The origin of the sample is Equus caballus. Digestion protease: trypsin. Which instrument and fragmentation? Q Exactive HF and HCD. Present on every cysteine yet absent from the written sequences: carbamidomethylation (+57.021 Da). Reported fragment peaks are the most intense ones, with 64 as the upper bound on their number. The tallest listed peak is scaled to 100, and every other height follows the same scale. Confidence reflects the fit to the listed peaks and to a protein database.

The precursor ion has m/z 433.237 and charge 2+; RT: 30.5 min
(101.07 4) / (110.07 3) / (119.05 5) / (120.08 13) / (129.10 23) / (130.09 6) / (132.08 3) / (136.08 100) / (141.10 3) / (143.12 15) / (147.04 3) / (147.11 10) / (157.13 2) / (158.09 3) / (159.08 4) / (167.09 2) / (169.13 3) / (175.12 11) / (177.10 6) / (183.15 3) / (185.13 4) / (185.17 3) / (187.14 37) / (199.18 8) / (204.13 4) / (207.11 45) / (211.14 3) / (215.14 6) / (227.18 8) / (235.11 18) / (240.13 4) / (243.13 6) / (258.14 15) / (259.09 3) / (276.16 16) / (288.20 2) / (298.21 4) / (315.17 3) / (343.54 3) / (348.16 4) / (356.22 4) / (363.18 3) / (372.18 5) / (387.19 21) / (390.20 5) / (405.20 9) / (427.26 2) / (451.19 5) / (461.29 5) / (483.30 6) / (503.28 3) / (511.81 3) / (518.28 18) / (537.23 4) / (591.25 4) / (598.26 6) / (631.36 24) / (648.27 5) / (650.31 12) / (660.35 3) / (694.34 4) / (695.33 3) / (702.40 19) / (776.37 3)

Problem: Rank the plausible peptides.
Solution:
#1 YALLEEK, 99%

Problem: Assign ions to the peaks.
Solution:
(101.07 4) unassigned / (110.07 3) unassigned / (119.05 5) unassigned / (120.08 13) unassigned / (129.10 23) y1-H2O / (130.09 6) y1-NH3 / (132.08 3) unassigned / (136.08 100) Imm-Y / (141.10 3) unassigned / (143.12 15) unassigned / (147.04 3) unassigned / (147.11 10) y1 / (157.13 2) int AL-CO / (158.09 3) unassigned / (159.08 4) unassigned / (167.09 2) unassigned / (169.13 3) unassigned / (175.12 11) unassigned / (177.10 6) unassigned / (183.15 3) unassigned / (185.13 4) int AL / (185.17 3) unassigned / (187.14 37) unassigned / (199.18 8) int LL-CO / (204.13 4) unassigned / (207.11 45) a2 / (211.14 3) unassigned / (215.14 6) int LE-CO / (227.18 8) int LL / (235.11 18) b2 / (240.13 4) unassigned / (243.13 6) int LE / (258.14 15) y2-H2O / (259.09 3) int EE / (276.16 16) y2 / (288.20 2) unassigned / (298.21 4) int ALL / (315.17 3) unassigned / (343.54 3) unassigned / (348.16 4) unassigned / (356.22 4) int LLE / (363.18 3) unassigned / (372.18 5) int LEE / (387.19 21) y3-H2O / (390.20 5) unassigned / (405.20 9) y3 / (427.26 2) int ALLE / (451.19 5) unassigned / (461.29 5) unassigned / (483.30 6) unassigned / (503.28 3) unassigned / (511.81 3) unassigned / (518.28 18) y4 / (537.23 4) unassigned / (591.25 4) unassigned / (598.26 6) unassigned / (631.36 24) y5 / (648.27 5) unassigned / (650.31 12) unassigned / (660.35 3) unassigned / (694.34 4) unassigned / (695.33 3) unassigned / (702.40 19) y6 / (776.37 3) unassigned

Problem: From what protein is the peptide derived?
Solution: LDL receptor related protein associated protein 1 (LRPAP1, F7C9H8), residues 329 to 335.

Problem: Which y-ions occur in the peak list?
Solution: y1, y2, y3, y4, y5 and y6.

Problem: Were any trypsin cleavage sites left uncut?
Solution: Zero.

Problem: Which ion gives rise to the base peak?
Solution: Ion: Imm-Y. m/z: 136.08. Corresponds to the immonium ion of tyrosine.